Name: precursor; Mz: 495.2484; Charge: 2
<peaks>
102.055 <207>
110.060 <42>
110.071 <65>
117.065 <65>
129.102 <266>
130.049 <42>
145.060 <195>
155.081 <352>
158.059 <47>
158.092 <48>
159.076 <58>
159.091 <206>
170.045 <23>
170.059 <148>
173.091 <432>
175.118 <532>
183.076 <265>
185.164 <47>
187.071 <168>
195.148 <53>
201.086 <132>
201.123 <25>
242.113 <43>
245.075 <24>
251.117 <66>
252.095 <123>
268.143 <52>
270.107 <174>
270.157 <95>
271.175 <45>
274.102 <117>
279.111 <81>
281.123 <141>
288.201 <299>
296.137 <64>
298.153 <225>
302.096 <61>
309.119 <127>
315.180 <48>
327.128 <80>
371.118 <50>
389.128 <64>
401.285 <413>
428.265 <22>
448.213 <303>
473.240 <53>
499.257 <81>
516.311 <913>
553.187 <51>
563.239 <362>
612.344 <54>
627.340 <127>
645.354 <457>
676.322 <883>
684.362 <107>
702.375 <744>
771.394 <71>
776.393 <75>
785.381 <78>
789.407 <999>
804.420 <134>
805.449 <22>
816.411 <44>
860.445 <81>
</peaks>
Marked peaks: 175.12 is y1+; 288.20 is y2+; 401.29 is y3+; 516.31 is y4+; 645.35 is y5+; 702.38 is y6+; 789.41 is y7+; 860.45 is y8+; 201.09 is b2+; 158.09 is y1-NH3+; 271.18 is y2-NH3+; 627.34 is y5-H2O+; 684.36 is y6-H2O+; 771.39 is y7-H2O+; 183.08 is b2-H2O+; 270.11 is b3-H2O+; 327.13 is b4-H2O+; 102.06 is a1+; 173.09 is a2+; 117.07 is SG-CO internal; 145.06 is SG internal; 159.08 is AS internal; 187.07 is GE internal; 245.08 is ED internal; 274.10 is SGE internal; 302.10 is GED internal; 389.13 is SGED internal
Rank 1: EASGEDLLR [99%]
Molecular formula: C40H68N12O17
Theoretical neutral mass: 988.4825 Da
Error: -0.3 ppm
Matched intensity: 60%
Neutral mass: 988.482 Da

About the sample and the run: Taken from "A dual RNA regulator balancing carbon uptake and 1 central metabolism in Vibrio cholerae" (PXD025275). Organism: Vibrio cholerae O1 biovar El Tor str. N16961. The sample: material: cell lysate immunoprecipitate; genotype: wild type with SPA-tagged vcdP over-expression plasmid; treatment: anti-FLAG pull-down; medium: LB; time: mid-log phase. Enzyme: trypsin. Note that the data were acquired on Q Exactive Plus with HCD fragmentation.